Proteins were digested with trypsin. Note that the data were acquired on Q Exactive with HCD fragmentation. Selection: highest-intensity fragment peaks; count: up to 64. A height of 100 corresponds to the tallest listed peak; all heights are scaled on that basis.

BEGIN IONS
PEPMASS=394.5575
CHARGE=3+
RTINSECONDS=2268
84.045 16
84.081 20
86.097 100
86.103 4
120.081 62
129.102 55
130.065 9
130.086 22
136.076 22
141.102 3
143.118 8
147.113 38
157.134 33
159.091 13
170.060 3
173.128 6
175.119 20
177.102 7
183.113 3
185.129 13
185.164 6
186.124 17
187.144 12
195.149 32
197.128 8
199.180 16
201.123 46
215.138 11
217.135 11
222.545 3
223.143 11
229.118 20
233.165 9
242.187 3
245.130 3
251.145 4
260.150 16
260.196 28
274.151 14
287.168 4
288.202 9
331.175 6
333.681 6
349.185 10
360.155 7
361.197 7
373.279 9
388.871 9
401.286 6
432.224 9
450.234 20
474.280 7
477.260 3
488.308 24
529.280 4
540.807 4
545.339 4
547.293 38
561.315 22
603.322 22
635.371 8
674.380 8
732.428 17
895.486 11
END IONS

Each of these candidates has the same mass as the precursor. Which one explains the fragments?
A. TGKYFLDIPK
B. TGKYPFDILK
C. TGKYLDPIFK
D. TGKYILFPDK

B, that is, TGKYPFDILK. Compare the matched b and y ions: 6 for A, 13 for B, 6 for C and 6 for D.

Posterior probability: 99%
Peak identities:
84.081: immonium K-NH3
86.097: immonium L/I
120.081: immonium F
129.102: y1-H2O
130.086: y1-NH3
136.076: immonium Y
147.113: y1
186.124: int. GK
187.144: y3++
201.123: int. DI-CO
217.135: int. PF-CO
229.118: int. DI
242.187: y2-H2O
245.130: int. PF
260.196: y2
274.151: b5++
287.168: b3
349.185: int. GKY
360.155: int. PFD
373.279: y3
432.224: b4-H2O
450.234: b4
488.308: y4
529.280: b5-H2O
540.807: y9++
547.293: b5
635.371: y5
732.428: y6
895.486: y7